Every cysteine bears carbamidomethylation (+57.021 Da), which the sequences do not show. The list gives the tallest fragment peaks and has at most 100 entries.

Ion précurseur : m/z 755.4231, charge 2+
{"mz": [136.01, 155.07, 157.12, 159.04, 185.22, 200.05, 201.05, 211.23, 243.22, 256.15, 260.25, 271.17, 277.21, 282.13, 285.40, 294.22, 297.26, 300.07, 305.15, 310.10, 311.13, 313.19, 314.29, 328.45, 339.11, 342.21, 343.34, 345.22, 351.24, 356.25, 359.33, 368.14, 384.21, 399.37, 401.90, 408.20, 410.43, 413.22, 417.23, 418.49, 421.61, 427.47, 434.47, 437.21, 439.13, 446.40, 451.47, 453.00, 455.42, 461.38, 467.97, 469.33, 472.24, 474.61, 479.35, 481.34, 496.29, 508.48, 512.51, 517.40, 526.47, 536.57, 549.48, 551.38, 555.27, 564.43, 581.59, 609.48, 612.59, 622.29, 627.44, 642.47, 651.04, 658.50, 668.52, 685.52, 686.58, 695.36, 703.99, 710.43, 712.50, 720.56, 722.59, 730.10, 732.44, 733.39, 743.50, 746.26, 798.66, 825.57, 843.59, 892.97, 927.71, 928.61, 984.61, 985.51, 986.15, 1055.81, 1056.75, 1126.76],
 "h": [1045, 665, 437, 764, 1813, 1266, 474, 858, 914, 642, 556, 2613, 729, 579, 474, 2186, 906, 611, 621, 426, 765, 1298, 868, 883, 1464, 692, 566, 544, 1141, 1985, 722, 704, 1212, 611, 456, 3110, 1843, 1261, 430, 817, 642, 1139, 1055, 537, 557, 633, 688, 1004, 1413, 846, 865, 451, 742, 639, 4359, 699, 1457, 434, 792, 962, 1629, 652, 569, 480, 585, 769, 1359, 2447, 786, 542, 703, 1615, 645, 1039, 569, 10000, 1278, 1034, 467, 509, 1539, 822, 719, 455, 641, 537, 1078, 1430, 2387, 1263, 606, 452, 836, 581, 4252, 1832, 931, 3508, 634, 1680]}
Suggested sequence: LAAGAAAGELPAGTAIR [high]
PTMs: none | Formula: C65H112N20O21 | Monoisotopic mass: 1508.8311 Da | Mass error: +0.4 ppm | Share of listed intensity explained: 36% | Source protein: Molybdopterin molybdenumtransferase (KEC54_15935, A0AAX3W9Y3) | Location: 90-106 | Species: Methylorubrum extorquens | Observed mass: 1508.832 Da | Residues the ladder does not order: L1-A2, A3-G4, P11-A12, G13-T14, A15-R17
Peak annotations: {"359.33": "y3", "517.40": "y5", "685.52": "y7", "798.66": "y8", "927.71": "y9", "984.61": "y10", "1055.81": "y11", "1126.76": "y12", "185.22": "b2", "313.19": "b4", "384.21": "b5", "455.42": "b6", "526.47": "b7", "712.50": "b9", "825.57": "b10", "668.52": "y7-NH3", "508.48": "b7-H2O", "285.40": "a4", "427.47": "a6", "686.58": "y7 M+1", "928.61": "y9 M+1", "985.51": "y10 M+1", "1056.75": "y11 M+1"}

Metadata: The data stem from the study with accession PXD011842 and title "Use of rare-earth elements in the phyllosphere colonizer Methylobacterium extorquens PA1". The biological material was derived from Methylorubrum extorquens PA1. Sample details: strain: PA1; material: bacterial cells. Enzymatic digestion was performed using trypsin. Measured on Orbitrap Fusion (HCD). Expect fragment mass errors of up to 0.5 m/z.